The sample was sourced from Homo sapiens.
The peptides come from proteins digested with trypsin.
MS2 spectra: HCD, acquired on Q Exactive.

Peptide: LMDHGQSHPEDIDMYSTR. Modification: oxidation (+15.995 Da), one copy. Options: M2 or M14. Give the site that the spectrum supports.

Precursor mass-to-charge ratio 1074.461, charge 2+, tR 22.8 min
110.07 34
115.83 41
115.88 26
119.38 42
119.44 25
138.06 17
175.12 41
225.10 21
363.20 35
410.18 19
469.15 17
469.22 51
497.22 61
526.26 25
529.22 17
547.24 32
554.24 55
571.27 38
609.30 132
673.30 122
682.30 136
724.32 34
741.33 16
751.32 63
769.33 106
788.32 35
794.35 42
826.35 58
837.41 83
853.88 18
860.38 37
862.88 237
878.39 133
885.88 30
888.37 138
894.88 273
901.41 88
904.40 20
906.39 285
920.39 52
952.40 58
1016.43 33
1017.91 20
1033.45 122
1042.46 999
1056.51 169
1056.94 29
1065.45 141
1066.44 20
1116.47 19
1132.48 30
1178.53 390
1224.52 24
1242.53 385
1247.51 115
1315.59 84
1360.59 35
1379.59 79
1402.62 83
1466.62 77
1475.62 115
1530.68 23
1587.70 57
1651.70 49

The modification must be on M14, not on M2, to fit y15^2 at 894.88, b8 at 906.39 and y10 at 1242.53. The modification is placed on M14, which gives LMDHGQSHPEDIDM[Oxidation]YSTR.

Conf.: 99%
Interpreted peaks: {"110.07": "imm. H", "175.12": "y1", "225.10": "internal SH", "363.20": "y3", "410.18": "internal HGQS", "469.22": "a4", "497.22": "b4", "526.26": "y4", "554.24": "b5", "609.30": "y5-CH4SO", "673.30": "y5", "682.30": "b6", "724.32": "y6-CH4SO", "741.33": "a7", "751.32": "b7-H2O", "769.33": "b7", "788.32": "y6", "794.35": "y14-CH4SO^2", "826.35": "y14^2", "837.41": "y7-CH4SO", "862.88": "y15-CH4SO^2", "878.39": "a8", "885.88": "y15-H2O^2", "888.37": "b8-H2O", "894.88": "y15^2", "901.41": "y7", "906.39": "b8", "920.39": "y16-CH4SO^2", "952.40": "y16^2", "1016.43": "y8", "1017.91": "y17^2", "1042.46": "prec-CH4SO^2", "1065.45": "prec-H2O^2", "1132.48": "b10", "1178.53": "y10-CH4SO", "1224.52": "y10-H2O", "1242.53": "y10", "1247.51": "b11", "1315.59": "y11-CH4SO", "1360.59": "b12", "1379.59": "y11", "1402.62": "y12-CH4SO", "1466.62": "y12", "1475.62": "b13", "1530.68": "y13-CH4SO", "1587.70": "y14-CH4SO", "1651.70": "y14"}